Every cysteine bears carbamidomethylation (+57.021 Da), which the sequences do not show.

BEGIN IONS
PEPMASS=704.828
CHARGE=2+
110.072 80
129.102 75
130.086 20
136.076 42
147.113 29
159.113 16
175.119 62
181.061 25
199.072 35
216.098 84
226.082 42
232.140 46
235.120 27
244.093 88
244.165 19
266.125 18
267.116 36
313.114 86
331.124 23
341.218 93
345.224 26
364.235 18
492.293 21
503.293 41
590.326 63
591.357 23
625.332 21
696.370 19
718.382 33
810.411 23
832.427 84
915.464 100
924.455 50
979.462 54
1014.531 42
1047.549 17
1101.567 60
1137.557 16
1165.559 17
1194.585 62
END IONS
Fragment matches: {"175.12": "y1", "232.14": "y2", "345.22": "y3", "503.29": "y5", "590.33": "y6", "718.38": "y7", "832.43": "y8", "979.46": "y9", "1165.56": "y11", "244.09": "b2", "331.12": "b3", "915.46": "y9-CH4SO", "1014.53": "y10-CH4SO", "1101.57": "y11-CH4SO", "226.08": "b2-H2O", "313.11": "b3-H2O", "216.10": "a2"}
Plausible peptides: {"NESVM(ox)NQSGTLGR": 0.99}
Intensity explained: 55%; Precursor neutral mass: 1407.641 Da

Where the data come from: Species in the dataset: Spodoptera frugiperda and Trichoplusia ni. Experimental condition: strain: Sf21; material: cells; extract: tryptic peptides, high pH reversed-phase prefractionated; method: MaxQuant Andromeda peak list, HCD FTMS. Proteins were subjected to digestion with trypsin. Fragment peaks have been charge-reduced to 1+ wherever their charge could be determined.